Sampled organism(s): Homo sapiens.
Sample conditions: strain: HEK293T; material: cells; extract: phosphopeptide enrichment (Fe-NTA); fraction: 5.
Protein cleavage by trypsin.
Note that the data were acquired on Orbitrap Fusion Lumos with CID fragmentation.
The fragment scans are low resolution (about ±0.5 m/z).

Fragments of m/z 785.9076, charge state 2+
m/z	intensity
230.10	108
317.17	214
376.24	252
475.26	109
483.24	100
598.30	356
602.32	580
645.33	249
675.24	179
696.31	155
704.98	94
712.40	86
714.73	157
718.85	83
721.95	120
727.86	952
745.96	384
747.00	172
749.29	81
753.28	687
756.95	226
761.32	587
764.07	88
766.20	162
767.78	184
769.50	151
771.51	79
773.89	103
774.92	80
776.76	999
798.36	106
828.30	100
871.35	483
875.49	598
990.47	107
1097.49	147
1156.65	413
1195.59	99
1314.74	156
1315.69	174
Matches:
1. [+229.1629]-SPS[+79.9663]DTEGLVK[+229.1629] [80%]
2. [+229.1629]-S[+79.9663]PSDTEGLVK[+229.1629] [15%]
The site of the modification is ambiguous.
Source protein: Myelin protein zero-like protein 1 (MPZL1, O95297); Location: 219-228; Species: Homo sapiens; Precursor neutral mass: 1569.801 Da
Assignments (top candidate): 317.17 b(1); 376.24 y(1); 475.26 y(2); 483.24 b(3)-98; 598.30 b(4)-98; 645.33 y(4); 696.31 b(4); 776.76 precursor-18^2; 828.30 b(6)-98; 875.49 y(6); 990.47 y(7); 1097.49 b(9)-98; 1156.65 y(9)-98; 1195.59 b(9)